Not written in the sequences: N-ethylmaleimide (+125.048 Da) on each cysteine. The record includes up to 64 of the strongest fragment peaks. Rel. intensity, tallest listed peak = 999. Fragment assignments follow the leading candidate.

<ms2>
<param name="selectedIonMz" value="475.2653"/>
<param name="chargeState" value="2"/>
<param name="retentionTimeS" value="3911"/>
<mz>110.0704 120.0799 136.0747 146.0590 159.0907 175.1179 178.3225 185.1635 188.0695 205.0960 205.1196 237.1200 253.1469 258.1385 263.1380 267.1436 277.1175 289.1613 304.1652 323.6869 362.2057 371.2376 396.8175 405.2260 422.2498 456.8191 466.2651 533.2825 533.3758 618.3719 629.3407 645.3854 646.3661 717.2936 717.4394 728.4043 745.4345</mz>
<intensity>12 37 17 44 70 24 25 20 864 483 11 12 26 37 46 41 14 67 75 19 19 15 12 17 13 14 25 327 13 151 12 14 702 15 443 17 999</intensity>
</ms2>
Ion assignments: y1 +W at 205.0960; y2 +V at 304.1652; b3 +RFT at 405.2260; b4 +Q at 533.2825; b4++ at 267.1436; b5 +L at 646.3661; b5++ at 323.6869; b6 +V at 745.4345; b4-H2O++ at 258.1385; b5-NH3 at 629.3407; b6-NH3 at 728.4043; a5 at 618.3719; a6 at 717.4394; prec-H2O++ at 466.2651; F immonium at 120.0799; W immonium at 159.0907
Proposed peptide: RFTQLVW (low) / RTFQLVW (very low)
Measured neutral mass: 948.516 Da

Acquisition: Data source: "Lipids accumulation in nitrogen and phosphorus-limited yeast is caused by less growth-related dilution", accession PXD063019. Organisms in this study: Yarrowia lipolytica and Rhodotorula toruloides. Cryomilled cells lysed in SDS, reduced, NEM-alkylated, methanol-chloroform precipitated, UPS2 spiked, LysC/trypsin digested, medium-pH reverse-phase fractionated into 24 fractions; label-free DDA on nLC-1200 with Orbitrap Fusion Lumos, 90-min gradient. Recorded for this sample: strain: IFO0880; material: cells; method: label-free data-dependent acquisition, Orbitrap Fusion Lumos. The protein sample was treated with trypsin for digestion. The technique used to fragment the peptides was HCD.